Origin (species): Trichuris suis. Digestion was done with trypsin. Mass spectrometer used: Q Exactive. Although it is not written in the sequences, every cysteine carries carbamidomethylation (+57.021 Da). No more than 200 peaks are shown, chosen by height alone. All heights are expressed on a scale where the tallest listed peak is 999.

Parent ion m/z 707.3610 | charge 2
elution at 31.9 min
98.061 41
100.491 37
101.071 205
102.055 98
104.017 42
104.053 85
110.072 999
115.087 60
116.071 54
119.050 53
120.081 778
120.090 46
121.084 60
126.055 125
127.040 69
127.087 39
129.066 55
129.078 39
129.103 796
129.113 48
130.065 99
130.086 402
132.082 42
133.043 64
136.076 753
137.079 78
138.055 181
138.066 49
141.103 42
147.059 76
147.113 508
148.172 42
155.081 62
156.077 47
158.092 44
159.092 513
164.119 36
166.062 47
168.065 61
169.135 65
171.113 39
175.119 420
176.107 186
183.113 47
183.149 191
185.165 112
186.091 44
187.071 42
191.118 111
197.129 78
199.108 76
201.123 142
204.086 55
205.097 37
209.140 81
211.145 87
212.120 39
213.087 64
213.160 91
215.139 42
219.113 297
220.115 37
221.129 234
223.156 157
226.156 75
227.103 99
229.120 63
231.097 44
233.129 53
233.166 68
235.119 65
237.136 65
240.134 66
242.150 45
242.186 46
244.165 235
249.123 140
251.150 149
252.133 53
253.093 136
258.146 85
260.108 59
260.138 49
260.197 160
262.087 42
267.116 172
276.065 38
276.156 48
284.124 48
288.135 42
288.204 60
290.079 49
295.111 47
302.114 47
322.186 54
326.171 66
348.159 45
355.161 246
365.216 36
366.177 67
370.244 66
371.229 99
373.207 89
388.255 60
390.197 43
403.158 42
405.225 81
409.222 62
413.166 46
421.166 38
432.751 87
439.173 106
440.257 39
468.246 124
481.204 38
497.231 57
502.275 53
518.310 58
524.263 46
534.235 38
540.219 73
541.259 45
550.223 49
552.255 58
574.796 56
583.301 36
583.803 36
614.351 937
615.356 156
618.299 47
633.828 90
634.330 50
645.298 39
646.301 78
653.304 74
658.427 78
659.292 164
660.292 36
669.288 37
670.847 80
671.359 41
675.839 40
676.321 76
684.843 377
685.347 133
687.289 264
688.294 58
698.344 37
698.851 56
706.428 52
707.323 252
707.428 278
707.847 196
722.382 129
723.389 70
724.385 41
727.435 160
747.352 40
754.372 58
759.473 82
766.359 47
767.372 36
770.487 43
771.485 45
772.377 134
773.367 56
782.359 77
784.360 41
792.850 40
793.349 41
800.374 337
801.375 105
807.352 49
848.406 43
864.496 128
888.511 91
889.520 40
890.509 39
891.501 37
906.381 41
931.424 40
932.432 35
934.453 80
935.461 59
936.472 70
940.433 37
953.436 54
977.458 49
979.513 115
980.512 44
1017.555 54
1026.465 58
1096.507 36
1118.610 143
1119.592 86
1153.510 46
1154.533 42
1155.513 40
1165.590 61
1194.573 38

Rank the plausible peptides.
FTWDHIPEQLK
Conf.: near certain

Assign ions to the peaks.
101.071 is imm Q, 102.055 is imm E, 110.072 is imm H, 120.081 is imm F, 121.084 is imm F isotope, 129.103 is y1-H2O, 130.086 is y1-NH3, 147.113 is y1, 159.092 is imm W, 221.129 is a2, 242.186 is y2-H2O, 249.123 is b2, 260.197 is y2, 355.161 is internal PEQ, 366.177 is internal DHI, 370.244 is y3-H2O, 371.229 is y3-NH3, 388.255 is y3, 403.158 is internal TWD, 432.751 is y7²⁺, 439.173 is internal WDH, 468.246 is internal IPEQ, 540.219 is internal TWDH, 552.255 is internal WDHI, 574.796 is y9-NH3²⁺, 583.301 is y9²⁺, 583.803 is y9²⁺ isotope, 614.351 is y5, 615.356 is y5 isotope, 633.828 is y10²⁺, 634.330 is y10²⁺ isotope, 659.292 is a5, 660.292 is a5 isotope, 687.289 is b5, 688.294 is b5 isotope, 698.851 is precursor-NH3²⁺, 727.435 is y6, 772.377 is a6, 782.359 is b6-H2O, 800.374 is b6, 801.375 is b6 isotope, 864.496 is y7, 979.513 is y8, 980.512 is y8 isotope, 1026.465 is b8, 1154.533 is b9, 1165.590 is y9

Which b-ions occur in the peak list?
b2, b5, b6, b8 and b9.

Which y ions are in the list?
y1, y2, y3, y5, y6, y7, y8, y9 and y10.

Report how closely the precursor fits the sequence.
The calculated m/z comes out at 707.3617, for an error of -1.0 ppm.

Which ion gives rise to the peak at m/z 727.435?
You are looking at y6 at m/z 727.435, which corresponds to the last 6 residues (IPEQLK), charge 1+.